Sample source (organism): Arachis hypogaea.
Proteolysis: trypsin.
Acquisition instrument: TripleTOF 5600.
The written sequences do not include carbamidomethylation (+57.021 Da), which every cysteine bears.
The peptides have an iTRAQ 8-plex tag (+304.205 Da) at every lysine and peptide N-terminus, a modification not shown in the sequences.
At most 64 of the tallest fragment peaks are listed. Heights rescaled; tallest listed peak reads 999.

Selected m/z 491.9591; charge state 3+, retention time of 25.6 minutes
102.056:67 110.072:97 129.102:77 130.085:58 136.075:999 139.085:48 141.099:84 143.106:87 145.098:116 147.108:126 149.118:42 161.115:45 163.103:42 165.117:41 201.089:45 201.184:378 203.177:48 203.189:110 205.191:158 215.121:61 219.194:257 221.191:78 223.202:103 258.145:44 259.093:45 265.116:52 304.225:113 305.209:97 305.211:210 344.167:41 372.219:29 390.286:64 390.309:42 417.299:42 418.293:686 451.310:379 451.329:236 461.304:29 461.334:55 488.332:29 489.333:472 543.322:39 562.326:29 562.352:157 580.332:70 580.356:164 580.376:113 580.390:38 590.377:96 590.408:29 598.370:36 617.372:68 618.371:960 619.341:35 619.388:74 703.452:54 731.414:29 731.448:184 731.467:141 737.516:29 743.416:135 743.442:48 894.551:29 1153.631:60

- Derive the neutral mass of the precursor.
  1472.855 Da; that is (m/z − 1.00728) times 3.

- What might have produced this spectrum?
  LAELYEK
Estimated confidence: confident
Alternatives: -

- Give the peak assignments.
  y1 451.31
y2 580.36
y3 743.42
y3 2+ 372.22
b1 418.29
b2 489.33
b3 618.37
b4 731.47
b5 894.55
y2-H2O 562.35
a1 390.31
a2 461.33
a3 590.38
a4 703.45
int. AE 201.09
imm E 102.06
imm Y 136.08
cleaved tag 305.21

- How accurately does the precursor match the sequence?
  m/z calculated: 491.9639. Resulting error: -9.8 ppm.

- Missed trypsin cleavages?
  No missed sites.

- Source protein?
  ABC transporter domain-containing protein (Ahy_B01g054655, A0A445AU38), residues 308 to 314; the same sequence is also encoded elsewhere (other genes: 4).

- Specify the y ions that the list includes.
  y1, y2 and y3.